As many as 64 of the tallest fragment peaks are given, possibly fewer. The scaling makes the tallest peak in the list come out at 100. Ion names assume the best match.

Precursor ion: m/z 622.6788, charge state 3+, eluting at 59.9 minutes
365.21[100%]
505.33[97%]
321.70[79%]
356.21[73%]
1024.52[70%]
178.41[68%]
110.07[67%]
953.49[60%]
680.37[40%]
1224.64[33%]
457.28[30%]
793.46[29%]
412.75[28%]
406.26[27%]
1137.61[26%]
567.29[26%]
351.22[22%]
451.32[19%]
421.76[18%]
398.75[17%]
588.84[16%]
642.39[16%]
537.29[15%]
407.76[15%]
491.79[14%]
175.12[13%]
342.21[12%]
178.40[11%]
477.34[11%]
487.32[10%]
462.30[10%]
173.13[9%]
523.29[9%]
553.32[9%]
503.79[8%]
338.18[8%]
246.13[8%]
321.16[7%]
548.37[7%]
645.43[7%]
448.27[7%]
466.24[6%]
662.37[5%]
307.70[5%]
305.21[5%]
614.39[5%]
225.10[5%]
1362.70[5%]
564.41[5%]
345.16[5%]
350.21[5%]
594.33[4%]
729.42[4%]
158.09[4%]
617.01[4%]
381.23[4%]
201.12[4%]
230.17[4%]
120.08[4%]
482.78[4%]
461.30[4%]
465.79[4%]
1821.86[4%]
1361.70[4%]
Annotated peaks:
  110.07 immonium H
  158.09 y1-NH3
  173.13 internal SL-CO
  175.12 y1
  201.12 internal SL
  225.10 internal HS
  305.21 tag ion
  321.16 y2-NH3
  321.70 b3++
  338.18 y2
  345.16 internal LAC[Carbamidomethyl]
  356.21 b4-H2O++
  365.21 b4++
  406.26 b1
  412.75 b5-H2O++
  421.76 b5++
  448.27 b6-H2O++
  457.28 b6++
  466.24 y3
  477.34 a2
  487.32 b2-H2O
  505.33 b2
  537.29 b7++
  567.29 y4
  614.39 a3
  617.01 precursor-NH3+++
  642.39 b3
  680.37 y5
  729.42 b4
  793.46 y6
  953.49 y7
  1024.52 y8
  1137.61 y9
  1224.64 y10
  1361.70 y11
  1362.70 y11 M+1
Call: [TMTpro]-TVHSLAC[Carbamidomethyl]LLTQYR - 99%
Molecular formula: C76[13C]7H137N21[15N]2O23S
Theoretical neutral mass: 1865.0154 Da
Precursor mass error: -0.4 ppm
Intensity explained: 76%
From protein: Multifunctional protein CAD (CAD, P27708)
Protein positions: 2086-2098
Precursor neutral mass: 1865.015 Da

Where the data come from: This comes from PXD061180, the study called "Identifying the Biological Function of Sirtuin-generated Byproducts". Organism of origin: Homo sapiens. Recorded for this sample: strain: HCT116; material: cell lysate; extract: soluble fraction after 48-58 °C heat gradient; multiplexed treatments: water control, O-acetyl-ADP-ribose, ADP-ribose, nicotinamide, NAD, AMP (1 mM each). The proteins were cleaved with trypsin. The peptide ions were fragmented by HCD; the mass spectrometer was Orbitrap Fusion Lumos.